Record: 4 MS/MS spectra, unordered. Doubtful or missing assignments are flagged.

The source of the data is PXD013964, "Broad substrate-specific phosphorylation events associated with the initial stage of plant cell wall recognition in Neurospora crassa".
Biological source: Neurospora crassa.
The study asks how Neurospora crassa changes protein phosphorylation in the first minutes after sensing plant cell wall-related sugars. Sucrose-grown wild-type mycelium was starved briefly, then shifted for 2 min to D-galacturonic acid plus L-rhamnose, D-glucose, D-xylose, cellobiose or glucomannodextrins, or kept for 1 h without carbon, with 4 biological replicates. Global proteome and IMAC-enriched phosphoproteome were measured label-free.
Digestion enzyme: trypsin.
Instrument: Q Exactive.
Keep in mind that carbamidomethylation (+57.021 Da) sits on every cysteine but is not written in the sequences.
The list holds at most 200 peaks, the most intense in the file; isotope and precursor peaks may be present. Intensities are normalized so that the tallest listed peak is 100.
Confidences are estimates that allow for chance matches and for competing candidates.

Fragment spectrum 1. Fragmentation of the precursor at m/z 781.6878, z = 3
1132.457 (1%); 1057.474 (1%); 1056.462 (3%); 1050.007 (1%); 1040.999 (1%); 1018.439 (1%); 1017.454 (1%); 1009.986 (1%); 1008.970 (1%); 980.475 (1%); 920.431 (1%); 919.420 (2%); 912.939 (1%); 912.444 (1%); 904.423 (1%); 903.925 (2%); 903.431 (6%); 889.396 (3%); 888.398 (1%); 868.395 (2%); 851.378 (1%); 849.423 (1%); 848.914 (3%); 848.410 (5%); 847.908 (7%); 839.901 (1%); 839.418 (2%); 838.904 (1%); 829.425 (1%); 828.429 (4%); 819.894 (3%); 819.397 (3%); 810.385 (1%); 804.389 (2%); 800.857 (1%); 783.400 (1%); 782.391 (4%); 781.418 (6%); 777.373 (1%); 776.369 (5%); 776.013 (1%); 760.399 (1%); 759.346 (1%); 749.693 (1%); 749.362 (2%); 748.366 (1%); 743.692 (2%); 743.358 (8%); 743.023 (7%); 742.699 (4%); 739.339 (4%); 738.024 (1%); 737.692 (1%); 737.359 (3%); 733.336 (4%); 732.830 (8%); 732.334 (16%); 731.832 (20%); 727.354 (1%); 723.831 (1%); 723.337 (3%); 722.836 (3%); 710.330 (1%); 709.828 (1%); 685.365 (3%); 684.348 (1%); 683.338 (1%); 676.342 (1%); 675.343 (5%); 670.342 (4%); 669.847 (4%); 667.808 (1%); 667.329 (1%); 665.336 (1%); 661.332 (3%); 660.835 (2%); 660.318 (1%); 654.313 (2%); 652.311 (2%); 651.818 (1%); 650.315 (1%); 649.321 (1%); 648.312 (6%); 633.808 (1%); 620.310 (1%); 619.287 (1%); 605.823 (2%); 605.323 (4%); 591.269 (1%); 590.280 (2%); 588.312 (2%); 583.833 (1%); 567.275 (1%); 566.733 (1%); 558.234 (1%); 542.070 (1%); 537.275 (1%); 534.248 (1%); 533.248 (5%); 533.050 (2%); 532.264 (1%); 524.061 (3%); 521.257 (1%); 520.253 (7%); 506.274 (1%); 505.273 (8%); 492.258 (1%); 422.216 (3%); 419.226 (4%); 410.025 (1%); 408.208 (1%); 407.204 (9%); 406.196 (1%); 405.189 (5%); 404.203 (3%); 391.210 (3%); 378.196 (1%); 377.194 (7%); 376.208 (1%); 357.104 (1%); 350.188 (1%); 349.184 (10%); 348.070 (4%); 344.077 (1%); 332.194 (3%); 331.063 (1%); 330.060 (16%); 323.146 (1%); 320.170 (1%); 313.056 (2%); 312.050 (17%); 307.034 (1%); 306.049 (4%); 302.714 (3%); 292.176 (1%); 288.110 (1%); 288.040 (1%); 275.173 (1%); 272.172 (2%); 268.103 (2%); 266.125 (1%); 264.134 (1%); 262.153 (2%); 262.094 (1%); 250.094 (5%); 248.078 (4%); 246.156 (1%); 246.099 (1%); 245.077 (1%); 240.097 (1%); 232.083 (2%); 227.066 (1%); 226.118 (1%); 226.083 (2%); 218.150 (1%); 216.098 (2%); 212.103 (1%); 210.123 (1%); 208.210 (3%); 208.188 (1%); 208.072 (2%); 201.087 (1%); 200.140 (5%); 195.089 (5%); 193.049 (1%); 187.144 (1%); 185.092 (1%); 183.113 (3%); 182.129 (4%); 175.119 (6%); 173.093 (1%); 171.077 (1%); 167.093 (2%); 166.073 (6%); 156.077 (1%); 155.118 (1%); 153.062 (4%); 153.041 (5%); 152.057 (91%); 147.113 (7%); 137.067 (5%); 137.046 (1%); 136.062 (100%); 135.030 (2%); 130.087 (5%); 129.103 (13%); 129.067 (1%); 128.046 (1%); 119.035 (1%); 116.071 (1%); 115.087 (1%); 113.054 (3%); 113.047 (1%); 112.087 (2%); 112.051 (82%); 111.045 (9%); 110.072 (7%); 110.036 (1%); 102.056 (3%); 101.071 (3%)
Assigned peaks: y1 +K at 147.113; y2 +A at 218.150; y3 +G at 275.173; y4 +G at 332.194; y5 +S at 419.226; y13^2+ at 654.313; y17^2+ at 868.395; b4 at 422.216; y1-H2O at 129.103; y1-NH3 at 130.087; y10-H3PO4 at 828.429; y13-H3PO4^2+ at 605.323; y14-H3PO4^2+ at 669.847; y14-H2O^2+ at 709.828; y15-H3PO4^2+ at 727.354; y17-H3PO4^2+ at 819.397; y18-H3PO4^2+ at 847.908; y20-H3PO4^2+ at 980.475; y21-H3PO4^2+ at 1008.970; b2-H2O at 210.123; b4-H2O at 404.203; b4-NH3 at 405.189; b5-H2O at 532.264; b5-NH3 at 533.248; b9-H2O at 888.398; b10-H2O at 1017.454; b14-H2O^2+ at 748.366; a1 at 101.071; a2 at 200.140; Imm-E at 102.056; Imm-H at 110.072; Imm-R-NH3 at 112.087; b4-NH3 iso1 at 406.196; b5-NH3 iso1 at 534.248; y13-H3PO4^2+ iso1 at 605.823; y14-H2O^2+ iso1 at 710.330; y17-H3PO4^2+ iso1 at 819.894; y10-H3PO4 iso1 at 829.425; y18-H3PO4^2+ iso1 at 848.410; y18-H3PO4^2+ iso2 at 848.914; y18-H3PO4^2+ iso3 at 849.423; b9-H2O iso1 at 889.396
Call: QVGHQGPSDEPQRPGSS[Phospho]VSGGAK selected as M+1, probability 60%; QVGHQGPSDEPQRPGS[Phospho]SVSGGAK selected as M+1, probability 30%
The site of the modification is ambiguous.
Taxon: Neurospora crassa

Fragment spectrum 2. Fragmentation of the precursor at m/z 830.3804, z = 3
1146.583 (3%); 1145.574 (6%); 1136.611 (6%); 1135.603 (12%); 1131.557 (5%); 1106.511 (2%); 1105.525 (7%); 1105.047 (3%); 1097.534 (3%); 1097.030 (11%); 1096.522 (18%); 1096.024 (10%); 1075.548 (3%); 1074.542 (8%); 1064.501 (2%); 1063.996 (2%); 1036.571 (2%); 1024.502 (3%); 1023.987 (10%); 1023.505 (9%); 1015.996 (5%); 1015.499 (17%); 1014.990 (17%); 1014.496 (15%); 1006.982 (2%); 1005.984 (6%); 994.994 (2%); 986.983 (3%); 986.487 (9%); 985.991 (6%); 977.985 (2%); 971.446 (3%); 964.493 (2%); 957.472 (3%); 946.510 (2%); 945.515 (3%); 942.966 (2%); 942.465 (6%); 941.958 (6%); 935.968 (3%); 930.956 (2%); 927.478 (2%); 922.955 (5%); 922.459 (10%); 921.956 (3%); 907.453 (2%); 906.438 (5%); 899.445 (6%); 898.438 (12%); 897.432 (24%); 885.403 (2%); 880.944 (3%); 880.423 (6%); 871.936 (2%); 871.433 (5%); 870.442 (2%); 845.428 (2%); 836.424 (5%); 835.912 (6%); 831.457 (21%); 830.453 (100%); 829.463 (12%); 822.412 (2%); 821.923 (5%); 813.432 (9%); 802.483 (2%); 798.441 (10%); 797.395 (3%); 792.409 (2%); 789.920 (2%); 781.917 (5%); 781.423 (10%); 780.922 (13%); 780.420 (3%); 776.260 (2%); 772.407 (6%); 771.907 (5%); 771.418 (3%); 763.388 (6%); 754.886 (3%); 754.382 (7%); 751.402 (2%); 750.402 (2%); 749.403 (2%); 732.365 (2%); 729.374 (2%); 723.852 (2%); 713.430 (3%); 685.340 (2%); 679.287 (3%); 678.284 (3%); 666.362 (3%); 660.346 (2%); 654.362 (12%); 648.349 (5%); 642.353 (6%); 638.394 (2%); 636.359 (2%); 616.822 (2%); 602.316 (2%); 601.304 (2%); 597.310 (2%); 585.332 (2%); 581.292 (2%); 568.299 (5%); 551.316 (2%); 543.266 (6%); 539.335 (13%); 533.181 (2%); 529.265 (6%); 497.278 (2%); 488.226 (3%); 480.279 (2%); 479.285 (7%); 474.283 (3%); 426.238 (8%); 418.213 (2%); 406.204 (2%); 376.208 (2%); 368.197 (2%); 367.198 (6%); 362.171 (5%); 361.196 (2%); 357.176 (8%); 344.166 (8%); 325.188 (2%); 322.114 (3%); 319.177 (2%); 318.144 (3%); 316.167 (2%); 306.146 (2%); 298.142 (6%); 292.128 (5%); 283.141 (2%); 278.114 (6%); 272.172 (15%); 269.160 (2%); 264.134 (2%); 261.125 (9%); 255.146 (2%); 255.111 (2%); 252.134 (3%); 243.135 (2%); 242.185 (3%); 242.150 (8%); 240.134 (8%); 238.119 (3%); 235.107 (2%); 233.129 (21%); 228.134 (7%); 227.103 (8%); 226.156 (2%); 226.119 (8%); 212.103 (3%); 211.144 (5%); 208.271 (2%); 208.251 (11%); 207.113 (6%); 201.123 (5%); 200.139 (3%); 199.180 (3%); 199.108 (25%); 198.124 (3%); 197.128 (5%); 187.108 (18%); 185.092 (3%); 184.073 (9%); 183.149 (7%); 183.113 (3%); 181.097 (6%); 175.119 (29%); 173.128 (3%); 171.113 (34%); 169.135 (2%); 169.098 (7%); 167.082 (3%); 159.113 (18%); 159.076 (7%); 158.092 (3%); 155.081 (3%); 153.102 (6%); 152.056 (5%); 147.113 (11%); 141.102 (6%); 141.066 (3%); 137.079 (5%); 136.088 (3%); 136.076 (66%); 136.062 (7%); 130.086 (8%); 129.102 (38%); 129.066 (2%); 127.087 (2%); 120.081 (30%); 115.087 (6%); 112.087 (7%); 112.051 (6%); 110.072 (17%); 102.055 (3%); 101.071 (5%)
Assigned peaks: y1 +R at 175.119; y4 +SGS at 406.204; y5 +H at 543.266; y8 +PAW at 897.432; b2 +TP at 199.108; b3 +Y at 362.171; y1-NH3 at 158.092; y15-H3PO4^2+ at 754.382; y16-H3PO4^2+ at 835.912; y17-H3PO4^2+ at 871.433; y18-H3PO4^2+ at 921.956; y19-H3PO4^2+ at 957.472; y20-H3PO4^2+ at 985.991; y21-H3PO4^2+ at 1014.496; y22-H3PO4^2+ at 1096.024; b2-H2O at 181.097; a2 at 171.113; internal GGI at 228.134; internal YGG at 278.114; internal AYG at 292.128; internal PYG at 318.144; Imm-H at 110.072; Imm-R-NH3 at 112.087; Imm-Y at 136.076; Imm-Y iso1 at 137.079; y15-H3PO4^2+ iso1 at 754.886; y17-H3PO4^2+ iso1 at 871.936; y8 iso1 at 898.438; y8 iso2 at 899.445; y18-H3PO4^2+ iso1 at 922.459; y18-H3PO4^2+ iso2 at 922.955; y20-H3PO4^2+ iso1 at 986.487; y20-H3PO4^2+ iso2 at 986.983; y21-H3PO4^2+ iso1 at 1014.990; y21-H3PO4^2+ iso2 at 1015.499; y21-H3PO4^2+ iso3 at 1015.996; y22-H3PO4^2+ iso1 at 1096.522; y22-H3PO4^2+ iso2 at 1097.030; y22-H3PO4^2+ iso3 at 1097.534
Call: TPYGGATAYGGIGSRT[Phospho]PAWHSGSR selected as M+2, probability 60%; TPYGGATAYGGIGS[Phospho]RTPAWHSGSR selected as M+2, probability 10%
The site of the modification is ambiguous.

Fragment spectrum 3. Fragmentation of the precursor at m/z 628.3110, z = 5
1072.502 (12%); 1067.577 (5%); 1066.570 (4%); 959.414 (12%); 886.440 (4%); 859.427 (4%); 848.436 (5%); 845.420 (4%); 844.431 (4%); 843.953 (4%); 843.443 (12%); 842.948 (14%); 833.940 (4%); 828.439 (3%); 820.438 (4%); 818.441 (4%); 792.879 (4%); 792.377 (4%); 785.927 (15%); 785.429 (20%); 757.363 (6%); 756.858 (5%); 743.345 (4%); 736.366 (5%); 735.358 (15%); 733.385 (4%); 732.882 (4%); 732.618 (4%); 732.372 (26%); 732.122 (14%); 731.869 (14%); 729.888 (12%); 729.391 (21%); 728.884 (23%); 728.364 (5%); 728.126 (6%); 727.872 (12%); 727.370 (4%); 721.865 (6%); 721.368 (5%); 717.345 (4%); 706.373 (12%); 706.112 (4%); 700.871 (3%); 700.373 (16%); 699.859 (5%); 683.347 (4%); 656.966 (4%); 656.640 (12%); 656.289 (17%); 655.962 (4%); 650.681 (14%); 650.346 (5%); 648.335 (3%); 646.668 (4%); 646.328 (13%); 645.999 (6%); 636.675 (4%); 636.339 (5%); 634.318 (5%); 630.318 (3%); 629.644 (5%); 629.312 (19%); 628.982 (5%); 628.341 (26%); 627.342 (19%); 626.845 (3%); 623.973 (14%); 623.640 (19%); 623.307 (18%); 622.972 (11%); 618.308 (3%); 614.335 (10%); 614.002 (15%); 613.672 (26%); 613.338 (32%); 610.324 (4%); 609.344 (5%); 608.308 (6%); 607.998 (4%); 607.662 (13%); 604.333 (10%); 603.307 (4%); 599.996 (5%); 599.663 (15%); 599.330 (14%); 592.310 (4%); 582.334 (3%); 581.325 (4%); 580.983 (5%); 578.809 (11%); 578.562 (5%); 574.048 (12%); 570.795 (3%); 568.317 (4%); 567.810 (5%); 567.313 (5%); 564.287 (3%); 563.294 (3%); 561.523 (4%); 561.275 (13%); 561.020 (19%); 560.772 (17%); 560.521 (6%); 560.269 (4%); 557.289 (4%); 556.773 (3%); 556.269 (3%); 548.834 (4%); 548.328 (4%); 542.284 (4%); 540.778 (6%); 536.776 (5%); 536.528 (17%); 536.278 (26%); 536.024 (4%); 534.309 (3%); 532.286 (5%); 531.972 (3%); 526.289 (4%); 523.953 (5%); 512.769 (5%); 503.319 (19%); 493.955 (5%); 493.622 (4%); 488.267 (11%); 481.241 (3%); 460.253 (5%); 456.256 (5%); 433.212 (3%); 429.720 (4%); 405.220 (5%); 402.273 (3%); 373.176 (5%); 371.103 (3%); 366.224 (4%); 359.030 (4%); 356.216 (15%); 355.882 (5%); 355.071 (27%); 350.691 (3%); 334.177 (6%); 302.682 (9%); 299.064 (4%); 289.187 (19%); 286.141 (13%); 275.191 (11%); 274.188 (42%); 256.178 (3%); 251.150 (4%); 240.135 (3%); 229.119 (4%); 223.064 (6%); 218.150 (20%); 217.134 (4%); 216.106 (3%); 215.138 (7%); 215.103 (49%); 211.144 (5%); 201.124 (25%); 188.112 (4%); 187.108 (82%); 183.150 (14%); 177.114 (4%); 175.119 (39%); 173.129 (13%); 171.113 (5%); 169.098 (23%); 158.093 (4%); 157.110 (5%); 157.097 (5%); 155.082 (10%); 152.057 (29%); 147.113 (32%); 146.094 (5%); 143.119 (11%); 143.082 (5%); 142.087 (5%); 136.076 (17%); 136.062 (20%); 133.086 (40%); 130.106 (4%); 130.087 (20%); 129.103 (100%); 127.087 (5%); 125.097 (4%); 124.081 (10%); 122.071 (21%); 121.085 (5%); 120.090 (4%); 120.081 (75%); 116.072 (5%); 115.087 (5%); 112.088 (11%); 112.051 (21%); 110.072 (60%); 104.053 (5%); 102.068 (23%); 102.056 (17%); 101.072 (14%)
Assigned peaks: none
Call: no peptide assigned

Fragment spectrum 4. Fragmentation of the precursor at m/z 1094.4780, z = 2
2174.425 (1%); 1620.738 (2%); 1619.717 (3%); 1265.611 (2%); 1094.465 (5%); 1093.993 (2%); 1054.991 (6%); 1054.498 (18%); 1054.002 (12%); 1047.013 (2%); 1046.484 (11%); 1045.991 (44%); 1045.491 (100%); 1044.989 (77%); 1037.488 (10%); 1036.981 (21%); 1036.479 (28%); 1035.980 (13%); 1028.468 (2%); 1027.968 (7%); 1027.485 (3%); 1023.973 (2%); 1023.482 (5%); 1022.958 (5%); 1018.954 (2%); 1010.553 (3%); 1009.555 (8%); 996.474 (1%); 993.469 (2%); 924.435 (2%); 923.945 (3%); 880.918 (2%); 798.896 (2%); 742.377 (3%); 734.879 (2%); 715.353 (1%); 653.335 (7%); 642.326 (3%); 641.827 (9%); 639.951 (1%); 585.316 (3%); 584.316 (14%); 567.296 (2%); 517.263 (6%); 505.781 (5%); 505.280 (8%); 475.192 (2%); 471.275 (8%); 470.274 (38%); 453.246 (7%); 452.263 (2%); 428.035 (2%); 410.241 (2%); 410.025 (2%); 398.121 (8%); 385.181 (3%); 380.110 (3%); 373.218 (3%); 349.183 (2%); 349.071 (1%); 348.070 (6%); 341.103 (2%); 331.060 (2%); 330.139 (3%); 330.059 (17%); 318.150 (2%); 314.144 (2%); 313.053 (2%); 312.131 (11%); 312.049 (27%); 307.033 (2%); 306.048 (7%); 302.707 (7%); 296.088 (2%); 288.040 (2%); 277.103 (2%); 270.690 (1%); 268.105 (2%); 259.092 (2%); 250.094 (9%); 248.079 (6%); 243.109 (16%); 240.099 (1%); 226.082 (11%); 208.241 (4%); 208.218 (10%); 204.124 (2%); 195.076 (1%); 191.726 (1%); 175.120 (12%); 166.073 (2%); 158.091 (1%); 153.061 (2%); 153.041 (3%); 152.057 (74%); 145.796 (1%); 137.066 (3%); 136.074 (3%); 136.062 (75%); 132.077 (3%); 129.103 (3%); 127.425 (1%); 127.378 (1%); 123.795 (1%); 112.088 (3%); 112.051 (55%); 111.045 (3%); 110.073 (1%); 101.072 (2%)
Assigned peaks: y1 +R at 175.120; y3 +PT at 373.218; y4 +P at 470.274; y5 +N at 584.316; b2 +NQ at 243.109; b3 +S at 330.139; y1-NH3 at 158.091; y4-H2O at 452.263; y4-NH3 at 453.246; y5-NH3 at 567.296; y6-H3PO4 at 653.335; y9-H3PO4 at 1009.555; y12-H3PO4^2+ at 641.827; y16-H3PO4^2+ at 798.896; y18-H3PO4^2+ at 923.945; y19-H2O^2+ at 1027.968; b2-NH3 at 226.082; b3-H2O at 312.131; b4-H2O at 475.192; b16-H3PO4 at 1619.717; precursor-H3PO4^2+ at 1044.989; Imm-Q at 101.072; Imm-R-NH3 at 112.088; Imm-Y at 136.074; y4 iso1 at 471.275; y5 iso1 at 585.316; y12-H3PO4^2+ iso1 at 642.326; y9-H3PO4 iso1 at 1010.553; y19-H2O^2+ iso1 at 1028.468; precursor-H3PO4^2+ iso1 at 1045.491; precursor-H3PO4^2+ iso2 at 1045.991; precursor-H3PO4^2+ iso3 at 1046.484
Call: NQSYGAGEGTDTVRS[Phospho]NPPTR selected as M+1, probability 90%; NQSYGAGEGTDT[Phospho]VRSNPPTR selected as M+1, probability 10%
The site of the modification is ambiguous.
Modified residues: phosphorylation on S15; Taxon: Neurospora crassa